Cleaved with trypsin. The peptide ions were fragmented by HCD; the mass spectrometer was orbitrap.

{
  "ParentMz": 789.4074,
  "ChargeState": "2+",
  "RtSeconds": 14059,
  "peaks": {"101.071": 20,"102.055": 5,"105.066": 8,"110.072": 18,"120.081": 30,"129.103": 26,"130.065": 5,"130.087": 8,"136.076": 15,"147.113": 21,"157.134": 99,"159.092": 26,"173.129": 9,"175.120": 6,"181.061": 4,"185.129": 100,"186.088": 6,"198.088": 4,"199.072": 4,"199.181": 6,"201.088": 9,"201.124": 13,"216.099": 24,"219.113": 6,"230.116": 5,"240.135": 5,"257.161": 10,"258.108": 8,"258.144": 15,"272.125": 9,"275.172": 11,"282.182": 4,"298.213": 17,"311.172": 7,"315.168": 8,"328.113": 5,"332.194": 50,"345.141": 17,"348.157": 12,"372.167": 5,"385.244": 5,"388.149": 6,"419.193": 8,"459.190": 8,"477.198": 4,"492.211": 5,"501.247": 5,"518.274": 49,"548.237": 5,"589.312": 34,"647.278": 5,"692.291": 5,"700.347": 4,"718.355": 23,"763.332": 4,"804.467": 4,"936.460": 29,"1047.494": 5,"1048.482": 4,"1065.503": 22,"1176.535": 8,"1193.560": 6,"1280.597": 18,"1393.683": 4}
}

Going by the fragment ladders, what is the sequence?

Precursor (2+) at m/z 789.4074: neutral mass 1576.800 Da.

y series (read from the C-terminus; start 19.018, water plus a proton):
y1 147.113: +128.095 = K
y2 275.172: +128.059 = Q
y3 332.194: +57.022 = G
y4 518.274: +186.080 = W
y5 589.312: +71.038 = A
y6 718.355: +129.043 = E
y8 936.460: +218.105 = a gap (could be A + F, in either order)
y9 1065.503: +129.043 = E
y10 1193.560: +128.057 = Q
y11 1280.597: +87.037 = S
y12 1393.683: +113.086 = L/I
From the final y ion to the full peptide (MH+): 184.12 = a gap (could be A + L/I, in either order)

Stepping through the b ions from the N-terminus, beginning from a proton (1.007):
b2 185.129: +184.122 = a gap (could be A + L/I, in either order)
b3 298.213: +113.084 = L/I
b4 385.244: +87.031 = S

Together the steps give [184.122 Da]LSQE[218.105 Da]EAWGQK, with each open stretch written as its mass. Any L could be I.

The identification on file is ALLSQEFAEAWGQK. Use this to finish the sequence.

Gap 184.122 -> AL (184.121)
Gap 218.105 -> FA (218.106)
Its calculated mass is 1576.789 Da, and the precursor gives 1576.800.

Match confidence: 99%
Assigned peaks: 185.13: b2, 157.13: a2, 332.19: y3, 518.27: y4, 589.31: y5, 120.08: imm F, 936.46: y8, 159.09: imm W, 129.10: y1-18, 216.10: internal-SQ, 718.36: y6, 1065.50: y9, 147.11: y1, 101.07: imm Q, 1280.60: y11, 345.14: internal-SQE, 298.21: b3, 258.14: y2-17, 201.12: internal-LS, 348.16: internal-EFA, 275.17: y2, 257.16: y2-18, 173.13: internal-LS-28, 201.09: internal-AE, 272.13: internal-AEA, 258.11: internal-QE, 1176.54: y10-17, 419.19: internal-FAEA, 315.17: y3-17, 130.09: y1-17, 1193.56: y10, 219.11: internal-FA, 186.09: internal-GQ, 492.21: internal-SQEF, 1047.49: y9-18, 501.25: y4-17, 102.06: imm E, 372.17: internal-WGQ, 230.12: internal-QE-28, 385.24: b4, 198.09: internal-SQ-18, 1048.48: y9-17, 477.20: internal-EFAE, 700.35: y6-18, 1393.68: y12